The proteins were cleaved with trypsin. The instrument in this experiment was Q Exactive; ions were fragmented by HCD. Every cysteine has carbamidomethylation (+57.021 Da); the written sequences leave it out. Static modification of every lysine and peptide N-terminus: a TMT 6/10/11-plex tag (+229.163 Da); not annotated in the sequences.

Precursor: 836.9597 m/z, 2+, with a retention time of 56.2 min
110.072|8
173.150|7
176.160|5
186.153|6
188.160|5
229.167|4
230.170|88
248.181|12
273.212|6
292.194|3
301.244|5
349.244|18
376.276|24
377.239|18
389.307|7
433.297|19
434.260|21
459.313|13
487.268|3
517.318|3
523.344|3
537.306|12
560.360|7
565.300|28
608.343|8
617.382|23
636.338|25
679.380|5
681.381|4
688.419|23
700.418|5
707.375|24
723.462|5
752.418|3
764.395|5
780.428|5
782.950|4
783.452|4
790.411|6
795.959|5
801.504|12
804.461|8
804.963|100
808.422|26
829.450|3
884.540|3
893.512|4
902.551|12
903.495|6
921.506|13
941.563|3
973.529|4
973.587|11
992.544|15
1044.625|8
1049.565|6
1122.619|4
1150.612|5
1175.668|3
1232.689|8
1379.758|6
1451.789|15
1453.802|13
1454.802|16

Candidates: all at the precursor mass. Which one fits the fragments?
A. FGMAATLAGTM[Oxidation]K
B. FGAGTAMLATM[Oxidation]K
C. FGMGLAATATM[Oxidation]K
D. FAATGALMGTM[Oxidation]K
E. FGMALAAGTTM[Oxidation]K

FGMAATLAGTM[Oxidation]K, labeled A. Count the b and y ions that match: 13 for A, 5 for B, 6 for C, 6 for D and 7 for E.

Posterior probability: 0.99
Peak labels: y1 at 376.276, y4 at 681.381, y5 at 752.418, b1 at 377.239, b2 at 434.260, b3 at 565.300, b4 at 636.338, b5 at 707.375, b6 at 808.422, b7 at 921.506, b8 at 992.544, b9 at 1049.565, b10 at 1150.612, y2-CH4SO at 459.313, y3-CH4SO at 560.360, y4-CH4SO at 617.382, y5-CH4SO at 688.419, y6-CH4SO at 801.504, y7-CH4SO at 902.551, y8-CH4SO at 973.587, y9-CH4SO at 1044.625, y10-CH4SO at 1175.668, y11-CH4SO at 1232.689, b6-H2O at 790.411, b7-H2O at 903.495, a1 at 349.244, a3 at 537.306, a4 at 608.343, a5 at 679.380, a6 at 780.428, a7 at 893.512, a10 at 1122.619, precursor-CH4SO++ at 804.963, intact tag at 230.170